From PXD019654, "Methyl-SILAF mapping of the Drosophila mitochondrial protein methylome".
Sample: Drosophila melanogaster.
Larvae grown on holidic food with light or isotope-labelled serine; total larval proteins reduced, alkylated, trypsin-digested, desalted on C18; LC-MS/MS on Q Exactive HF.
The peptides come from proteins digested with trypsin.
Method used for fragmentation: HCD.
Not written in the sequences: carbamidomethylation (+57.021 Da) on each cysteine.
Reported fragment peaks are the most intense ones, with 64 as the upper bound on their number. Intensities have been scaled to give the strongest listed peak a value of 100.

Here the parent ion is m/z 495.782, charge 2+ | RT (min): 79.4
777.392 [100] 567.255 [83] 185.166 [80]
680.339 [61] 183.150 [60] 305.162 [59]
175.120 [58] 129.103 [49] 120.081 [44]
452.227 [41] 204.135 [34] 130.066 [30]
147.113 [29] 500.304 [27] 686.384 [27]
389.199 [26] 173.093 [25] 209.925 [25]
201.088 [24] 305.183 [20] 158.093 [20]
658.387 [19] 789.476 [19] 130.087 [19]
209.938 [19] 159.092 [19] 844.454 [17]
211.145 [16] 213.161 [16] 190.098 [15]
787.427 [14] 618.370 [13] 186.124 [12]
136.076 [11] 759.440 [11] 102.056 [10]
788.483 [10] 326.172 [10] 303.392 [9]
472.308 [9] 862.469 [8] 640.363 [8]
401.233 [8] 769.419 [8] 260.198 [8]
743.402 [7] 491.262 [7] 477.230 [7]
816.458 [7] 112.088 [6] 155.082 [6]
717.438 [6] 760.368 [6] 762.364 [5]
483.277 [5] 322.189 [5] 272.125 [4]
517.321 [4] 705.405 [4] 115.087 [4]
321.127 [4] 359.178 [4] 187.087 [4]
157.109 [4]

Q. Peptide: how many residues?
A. 8 residues.

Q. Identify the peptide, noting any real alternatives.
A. RMLVWTGK
Estimated confidence: 99%
Close rivals: none in contention

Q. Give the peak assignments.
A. 112.088: imm(R-NH3) | 129.103: y1-H2O | 130.087: y1-NH3 | 147.113: y1 | 159.092: imm(W) | 186.124: y2-H2O | 204.135: y2 | 305.183: y3 | 401.233: b3 | 472.308: a4 | 483.277: b4-NH3 | 491.262: y4 | 500.304: b4 | 658.387: a5 | 686.384: b5 | 759.440: a6 | 769.419: b6-H2O | 787.427: b6 | 816.458: a7 | 844.454: b7

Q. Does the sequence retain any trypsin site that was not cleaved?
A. 1, on the C-terminal side of R1.

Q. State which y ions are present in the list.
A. y1, y2, y3 and y4.

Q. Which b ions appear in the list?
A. b3, b4, b5, b6 and b7.